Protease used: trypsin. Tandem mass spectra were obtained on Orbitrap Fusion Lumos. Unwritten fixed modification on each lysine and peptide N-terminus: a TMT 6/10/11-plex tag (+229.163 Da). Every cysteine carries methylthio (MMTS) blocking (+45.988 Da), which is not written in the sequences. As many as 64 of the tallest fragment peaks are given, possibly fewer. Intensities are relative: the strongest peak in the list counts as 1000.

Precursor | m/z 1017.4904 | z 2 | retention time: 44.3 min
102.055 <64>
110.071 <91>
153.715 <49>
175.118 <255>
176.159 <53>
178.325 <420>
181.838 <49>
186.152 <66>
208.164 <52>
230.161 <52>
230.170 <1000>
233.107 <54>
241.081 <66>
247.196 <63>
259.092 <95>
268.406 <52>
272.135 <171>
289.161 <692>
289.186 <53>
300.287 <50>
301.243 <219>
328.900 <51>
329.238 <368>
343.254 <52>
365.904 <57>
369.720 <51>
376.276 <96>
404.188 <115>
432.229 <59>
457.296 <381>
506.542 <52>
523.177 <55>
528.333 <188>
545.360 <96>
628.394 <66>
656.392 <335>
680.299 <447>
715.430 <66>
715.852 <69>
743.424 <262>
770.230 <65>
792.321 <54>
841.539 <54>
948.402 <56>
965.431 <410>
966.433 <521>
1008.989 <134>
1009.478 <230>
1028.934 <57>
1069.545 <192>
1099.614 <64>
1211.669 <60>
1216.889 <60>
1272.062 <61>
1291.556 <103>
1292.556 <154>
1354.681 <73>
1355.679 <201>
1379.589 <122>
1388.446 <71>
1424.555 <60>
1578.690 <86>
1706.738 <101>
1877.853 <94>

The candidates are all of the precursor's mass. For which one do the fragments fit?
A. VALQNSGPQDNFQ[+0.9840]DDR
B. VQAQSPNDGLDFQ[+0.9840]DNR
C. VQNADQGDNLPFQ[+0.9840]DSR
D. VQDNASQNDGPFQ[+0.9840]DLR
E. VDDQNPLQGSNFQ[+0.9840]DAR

Choice B, VQAQSPNDGLDFQ[+0.9840]DNR. Compare the matched b and y ions: 2 for A, 13 for B, 3 for C, 3 for D and 2 for E.

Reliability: very strong, 98%
Explained peaks: {"y1": 175.118, "y2": 289.161, "y3": 404.188, "y5": 680.299, "y8": 965.431, "y11": 1291.556, "b1": 329.238, "b2": 457.296, "b3": 528.333, "b4": 656.392, "b5": 743.424, "b8": 1069.545, "b11": 1354.681, "y2-NH3": 272.135, "y8-NH3": 948.402, "a1": 301.243, "a4": 628.394, "a5": 715.430, "cleaved tag": 230.170, "y11 13C": 1292.556}